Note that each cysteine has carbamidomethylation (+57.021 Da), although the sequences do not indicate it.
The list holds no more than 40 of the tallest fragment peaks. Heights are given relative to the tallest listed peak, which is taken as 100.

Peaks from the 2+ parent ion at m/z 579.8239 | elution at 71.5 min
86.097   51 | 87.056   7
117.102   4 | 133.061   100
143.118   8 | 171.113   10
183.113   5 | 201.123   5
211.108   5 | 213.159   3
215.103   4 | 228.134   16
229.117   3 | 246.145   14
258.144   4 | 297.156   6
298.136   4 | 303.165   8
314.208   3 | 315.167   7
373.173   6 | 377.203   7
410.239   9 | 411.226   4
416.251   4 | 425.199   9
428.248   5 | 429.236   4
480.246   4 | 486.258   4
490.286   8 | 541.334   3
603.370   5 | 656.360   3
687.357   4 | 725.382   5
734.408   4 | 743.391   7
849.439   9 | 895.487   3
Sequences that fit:
1. VQSLIDSIGLN | 99%
Chemical formula: C50H87N13O18
Calculated mass: 1157.6292 Da
Error: +3.5 ppm
Cleavages seen: 9 of 10
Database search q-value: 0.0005
Protein: ACB domain-containing protein (PSYICH_LOCUS15095, A0A9P0GNR4)
Measured neutral mass: 1157.633 Da
Order taken from the database: V1-Q2
Marked peaks: 133.061 is y1, 246.145 is y2, 303.165 is y3, 416.251 is y4, 228.134 is b2, 315.167 is b3, 428.248 is b4, 541.334 is b5, 656.360 is b6, 743.391 is b7, 229.117 is y2-NH3, 486.258 is y5-NH3, 211.108 is b2-NH3, 297.156 is b3-H2O, 298.136 is b3-NH3, 410.239 is b4-H2O, 411.226 is b4-NH3, 725.382 is b7-H2O, 895.487 is b9-H2O, 143.118 is internal IG-CO, 171.113 is internal IG, 183.113 is internal SL-H2O, 201.123 is internal SL, 258.144 is internal SIG, 314.208 is internal SLI, 373.173 is internal DSIG, 429.236 is internal SLID, 86.097 is immonium L/I, 87.056 is immonium N

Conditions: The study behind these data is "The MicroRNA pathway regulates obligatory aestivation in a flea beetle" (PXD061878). Sample species: Psylliodes chrysocephalus. The sample: material: whole body, adult females (pool of 4). The protein sample was treated with trypsin for digestion. Which instrument and fragmentation? Q Exactive and HCD.